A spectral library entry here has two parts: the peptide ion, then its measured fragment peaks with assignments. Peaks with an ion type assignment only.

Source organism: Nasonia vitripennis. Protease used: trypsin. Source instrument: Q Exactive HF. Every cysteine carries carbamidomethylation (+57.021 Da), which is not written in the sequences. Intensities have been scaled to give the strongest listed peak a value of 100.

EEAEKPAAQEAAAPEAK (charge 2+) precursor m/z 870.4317
peak 1522.70 2 (b15)
peak 1296.60 14 (b13)
peak 1281.67 7 (y13)
peak 1278.60 2 (b13-18)
peak 1225.56 2 (b12)
peak 1153.58 100 (y12)
peak 1056.52 2 (y11)
peak 985.49 9 (y10)
peak 914.45 5 (y9)
peak 897.43 2 (y9-17)
peak 861.92 17 (p-17^2)
peak 861.42 13 (p-18^2)
peak 786.39 3 (y8)
peak 755.36 3 (b7)
peak 741.38 9 (y15^2)
peak 684.31 2 (b6)
peak 657.35 3 (y7)
peak 641.34 8 (y13^2)
peak 587.26 2 (b5)
peak 586.32 7 (y6)
peak 569.26 3 (b5-18)
peak 515.28 11 (y5)
peak 459.17 14 (b4)
peak 444.24 51 (y4)
peak 441.16 6 (b4-18)
peak 431.18 2 (a4)
peak 426.23 2 (y4-18)
peak 368.19 2 (internal PAAQ)
peak 330.13 13 (b3)
peak 329.18 3 (y3-18)
peak 312.12 15 (b3-18)
peak 311.17 3 (internal AAAP)
peak 298.14 9 (internal APE)
peak 259.09 9 (b2)
peak 258.14 3 (internal EK)
peak 241.08 3 (b2-18)
peak 240.13 20 (internal PAA)
peak 227.10 3 (internal PE)
peak 218.15 20 (y2)
peak 201.09 15 (internal EA)
peak 147.11 7 (y1)
peak 130.09 2 (y1-17)
peak 129.10 51 (y1-18)
Conf.: secure, 99%